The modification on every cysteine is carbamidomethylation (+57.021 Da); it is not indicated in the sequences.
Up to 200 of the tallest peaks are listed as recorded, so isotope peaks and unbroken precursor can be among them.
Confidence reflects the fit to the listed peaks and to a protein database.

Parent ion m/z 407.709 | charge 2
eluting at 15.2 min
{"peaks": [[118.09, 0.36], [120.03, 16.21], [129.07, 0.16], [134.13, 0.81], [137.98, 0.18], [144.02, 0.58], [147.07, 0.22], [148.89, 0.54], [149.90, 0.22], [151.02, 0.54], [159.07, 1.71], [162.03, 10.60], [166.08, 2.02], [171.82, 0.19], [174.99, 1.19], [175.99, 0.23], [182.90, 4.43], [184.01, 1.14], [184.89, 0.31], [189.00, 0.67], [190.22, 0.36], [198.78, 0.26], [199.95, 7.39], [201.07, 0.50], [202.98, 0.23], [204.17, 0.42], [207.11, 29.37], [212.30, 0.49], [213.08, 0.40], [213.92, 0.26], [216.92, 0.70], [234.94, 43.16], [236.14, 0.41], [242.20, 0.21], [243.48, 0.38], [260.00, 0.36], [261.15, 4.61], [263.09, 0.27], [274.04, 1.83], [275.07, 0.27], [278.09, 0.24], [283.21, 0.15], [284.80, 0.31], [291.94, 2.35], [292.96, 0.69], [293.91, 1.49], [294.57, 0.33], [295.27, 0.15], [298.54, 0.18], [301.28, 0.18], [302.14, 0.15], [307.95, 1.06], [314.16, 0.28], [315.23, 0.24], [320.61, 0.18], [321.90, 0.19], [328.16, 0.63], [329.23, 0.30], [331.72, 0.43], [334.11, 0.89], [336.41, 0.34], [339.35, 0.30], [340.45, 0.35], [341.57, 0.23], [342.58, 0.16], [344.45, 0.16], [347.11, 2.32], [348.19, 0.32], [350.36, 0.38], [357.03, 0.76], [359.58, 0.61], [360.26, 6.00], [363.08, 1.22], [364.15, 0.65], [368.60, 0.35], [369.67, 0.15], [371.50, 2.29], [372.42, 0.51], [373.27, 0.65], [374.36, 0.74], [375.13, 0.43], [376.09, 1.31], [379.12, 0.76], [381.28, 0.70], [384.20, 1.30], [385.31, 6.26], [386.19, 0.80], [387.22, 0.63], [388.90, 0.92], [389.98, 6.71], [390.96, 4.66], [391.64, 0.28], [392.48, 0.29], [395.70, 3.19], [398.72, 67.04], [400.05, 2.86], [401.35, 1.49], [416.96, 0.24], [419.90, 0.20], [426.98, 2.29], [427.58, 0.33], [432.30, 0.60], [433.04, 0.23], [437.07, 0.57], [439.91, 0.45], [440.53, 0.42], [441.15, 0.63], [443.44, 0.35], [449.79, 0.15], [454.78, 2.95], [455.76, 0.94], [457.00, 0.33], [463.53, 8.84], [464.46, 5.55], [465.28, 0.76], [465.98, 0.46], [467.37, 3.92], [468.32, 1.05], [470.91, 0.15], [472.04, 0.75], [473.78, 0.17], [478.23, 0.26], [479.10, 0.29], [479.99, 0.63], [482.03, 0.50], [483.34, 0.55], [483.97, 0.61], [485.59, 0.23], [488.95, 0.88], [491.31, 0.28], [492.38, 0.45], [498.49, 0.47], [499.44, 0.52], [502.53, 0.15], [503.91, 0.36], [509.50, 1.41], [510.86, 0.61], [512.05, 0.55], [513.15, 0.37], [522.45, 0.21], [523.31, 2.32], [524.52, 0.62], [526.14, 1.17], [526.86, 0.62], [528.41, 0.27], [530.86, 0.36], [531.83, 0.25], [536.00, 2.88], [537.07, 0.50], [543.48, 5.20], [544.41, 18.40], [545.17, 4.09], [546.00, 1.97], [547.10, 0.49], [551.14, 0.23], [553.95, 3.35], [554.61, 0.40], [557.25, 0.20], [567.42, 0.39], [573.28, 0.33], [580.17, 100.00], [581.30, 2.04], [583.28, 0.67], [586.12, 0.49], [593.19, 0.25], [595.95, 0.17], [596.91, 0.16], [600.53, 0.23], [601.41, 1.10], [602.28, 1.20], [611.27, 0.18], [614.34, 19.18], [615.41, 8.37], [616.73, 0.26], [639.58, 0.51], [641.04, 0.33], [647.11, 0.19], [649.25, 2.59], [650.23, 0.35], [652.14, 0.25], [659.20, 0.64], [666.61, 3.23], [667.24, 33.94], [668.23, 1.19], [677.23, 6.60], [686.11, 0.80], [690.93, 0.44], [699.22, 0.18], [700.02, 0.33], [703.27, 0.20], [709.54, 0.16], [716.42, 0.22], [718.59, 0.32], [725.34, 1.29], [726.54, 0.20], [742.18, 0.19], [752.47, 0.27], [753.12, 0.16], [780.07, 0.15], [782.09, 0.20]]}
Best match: FSGYVGGK
Confidence: 99%
Modifications: none | Theoretical neutral mass: 813.4021 Da | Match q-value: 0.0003 | Source protein: Large ribosomal subunit protein uL13 (rplM, B2URH4) | Observed mass: 813.403 Da
Labelled peaks: 207.11 = a_2, 234.94 = b_2, 261.15 = y_3, 291.94 = b_3, 360.26 = y_4, 398.72 = precursor-H2O(2+), 523.31 = y_5, 536.00 = b_5-H2O, 537.07 = b_5-H2O M+1, 580.17 = y_6, 581.30 = y_6 M+1, 649.25 = y_7-H2O, 650.23 = y_7-H2O M+1, 667.24 = y_7, 668.23 = y_7 M+1

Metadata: In terms of species, the sample is from Akkermansia muciniphila ATCC BAA-835. The sample: strain: Muc T (ATCC BAA-835); material: cells; genotype: wild type; medium: basal medium with 0.5% purified mucin; time: 15 h. The proteins underwent trypsin digestion. Instrument and fragmentation method: LTQ Orbitrap, CID. Low-resolution MS/MS; allow 0.5 m/z on fragment masses.